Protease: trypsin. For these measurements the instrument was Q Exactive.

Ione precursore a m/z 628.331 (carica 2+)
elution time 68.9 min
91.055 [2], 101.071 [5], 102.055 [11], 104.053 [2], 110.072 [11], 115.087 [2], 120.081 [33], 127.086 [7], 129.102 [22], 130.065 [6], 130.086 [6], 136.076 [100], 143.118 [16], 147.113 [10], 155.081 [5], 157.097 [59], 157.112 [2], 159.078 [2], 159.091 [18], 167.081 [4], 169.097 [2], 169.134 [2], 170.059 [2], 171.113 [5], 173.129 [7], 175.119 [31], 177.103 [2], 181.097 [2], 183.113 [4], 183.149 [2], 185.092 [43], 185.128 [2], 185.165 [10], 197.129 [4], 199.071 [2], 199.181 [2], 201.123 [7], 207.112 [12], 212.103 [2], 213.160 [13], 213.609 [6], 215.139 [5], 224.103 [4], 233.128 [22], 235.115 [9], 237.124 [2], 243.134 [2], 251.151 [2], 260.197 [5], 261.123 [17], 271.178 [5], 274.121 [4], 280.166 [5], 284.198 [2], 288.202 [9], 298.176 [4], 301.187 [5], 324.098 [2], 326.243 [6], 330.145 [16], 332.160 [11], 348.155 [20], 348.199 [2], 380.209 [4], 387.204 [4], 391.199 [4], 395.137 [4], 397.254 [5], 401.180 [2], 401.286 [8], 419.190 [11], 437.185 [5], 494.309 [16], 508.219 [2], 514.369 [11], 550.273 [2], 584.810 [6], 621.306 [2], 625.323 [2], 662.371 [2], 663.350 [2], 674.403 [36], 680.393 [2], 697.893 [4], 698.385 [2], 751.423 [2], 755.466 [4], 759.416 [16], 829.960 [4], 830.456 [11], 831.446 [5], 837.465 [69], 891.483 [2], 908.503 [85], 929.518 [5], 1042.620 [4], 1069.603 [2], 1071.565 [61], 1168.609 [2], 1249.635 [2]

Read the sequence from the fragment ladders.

The precursor at m/z 628.331, charge 2+, has a neutral mass of 1254.647 Da.

y-ion series, C-terminus onward, starting at 19.018 (water plus a proton):
y1 175.119: +156.101 = R
y2 288.202: +113.083 = L/I
y3 401.286: +113.084 = L/I
y4 514.369: +113.083 = L/I
y5 674.403: +160.034 = C(+57.02)
y6 837.465: +163.062 = Y
y7 908.503: +71.038 = A
y8 1071.565: +163.062 = Y
y9 1168.609: +97.044 = P
Taking the last y ion from MH+ leaves 87.05 = S

b series read N-terminus first; origin at a proton (1.007):
b2 185.092: +184.085 = possibly P + S
b3 348.155: +163.063 = Y
b4 419.190: +71.035 = A

The peptide comes out as SPYAYC(cam)LLIR, calculated mass 1254.643 Da. Caveat: nothing in these steps tells L from I.

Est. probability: 99%
Fragment matches: Y immonium 136.076; a2 157.097; b2-H2O 167.081; y1 175.119; b2 185.092; internal PY-CO 233.128; internal PY 261.123; y2-NH3 271.178; internal C(cam)L 274.121; y2 288.202; internal YC(cam) 324.098; b3-H2O 330.145; internal PYA 332.160; b3 348.155; internal C(cam)LL 387.204; a4 391.199; internal AYC(cam) 395.137; b4-H2O 401.180; y3 401.286; b4 419.190; internal YC(cam)L 437.185; internal AYC(cam)L 508.219; y4 514.369; y9++ 584.810; y5 674.403; y6 837.465; y7-NH3 891.483; y7 908.503; y8 1071.565; y9 1168.609